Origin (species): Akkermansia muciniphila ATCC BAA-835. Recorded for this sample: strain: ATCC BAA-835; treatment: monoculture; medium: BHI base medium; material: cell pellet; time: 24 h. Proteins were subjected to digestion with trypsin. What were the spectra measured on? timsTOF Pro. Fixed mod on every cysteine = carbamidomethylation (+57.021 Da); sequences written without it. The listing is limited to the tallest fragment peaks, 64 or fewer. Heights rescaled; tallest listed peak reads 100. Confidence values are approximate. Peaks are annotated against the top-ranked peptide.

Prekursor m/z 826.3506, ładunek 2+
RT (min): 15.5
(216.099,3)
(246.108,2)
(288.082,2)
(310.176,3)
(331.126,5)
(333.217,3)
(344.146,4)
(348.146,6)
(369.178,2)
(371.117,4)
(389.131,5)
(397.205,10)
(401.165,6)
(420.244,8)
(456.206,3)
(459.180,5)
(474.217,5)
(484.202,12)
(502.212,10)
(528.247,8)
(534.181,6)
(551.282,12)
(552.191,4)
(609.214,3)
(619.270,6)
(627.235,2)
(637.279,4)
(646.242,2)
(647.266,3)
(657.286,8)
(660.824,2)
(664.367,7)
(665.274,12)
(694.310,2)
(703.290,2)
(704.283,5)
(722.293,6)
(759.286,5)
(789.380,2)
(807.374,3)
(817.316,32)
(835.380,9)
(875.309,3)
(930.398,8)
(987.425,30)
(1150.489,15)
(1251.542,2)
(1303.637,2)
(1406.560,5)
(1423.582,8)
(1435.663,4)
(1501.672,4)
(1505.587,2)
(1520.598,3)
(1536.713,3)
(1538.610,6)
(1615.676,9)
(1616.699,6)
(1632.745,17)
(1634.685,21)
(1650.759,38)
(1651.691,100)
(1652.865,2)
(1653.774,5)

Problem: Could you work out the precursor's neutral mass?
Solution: Mass (neutral) 1650.687 Da, computed as (m/z − 1.00728) × 2.

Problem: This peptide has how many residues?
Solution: Peptide length = 14 residues.

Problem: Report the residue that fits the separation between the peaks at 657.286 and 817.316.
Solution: The residue matching the gap of 160.030 is cysteine (C) with carbamidomethylation, residue mass 160.031.

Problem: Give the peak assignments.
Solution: 288.082 int(DN[+0.9840]G); 310.176 y2; 344.146 b3; 389.131 int(DN[+0.9840]GT); 397.205 y3; 401.165 b4; 474.217 a5; 484.202 b5-H2O; 502.212 b5; 528.247 y4; 637.279 a6; 647.266 b6-H2O; 657.286 y5; 665.274 b6; 703.290 y12-H2O++; 704.283 b7-H2O; 722.293 b7; 817.316 y6; 835.380 b8; 930.398 y7; 987.425 y8; 1150.489 y9; 1251.542 y10; 1406.560 y12-NH3; 1423.582 y12; 1505.587 b13; 1520.598 y13-H2O; 1538.610 y13; 1651.691 parent

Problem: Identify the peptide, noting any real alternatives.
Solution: IDN[+0.9840]GTYGICEMSYK (99%)

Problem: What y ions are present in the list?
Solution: y2, y3, y4, y5, y6, y7, y8, y9, y10, y12 and y13.

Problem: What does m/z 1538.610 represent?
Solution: It is y13 at m/z 1538.610: the last 13 residues (DNGTYGICEMSYK), charge 1+.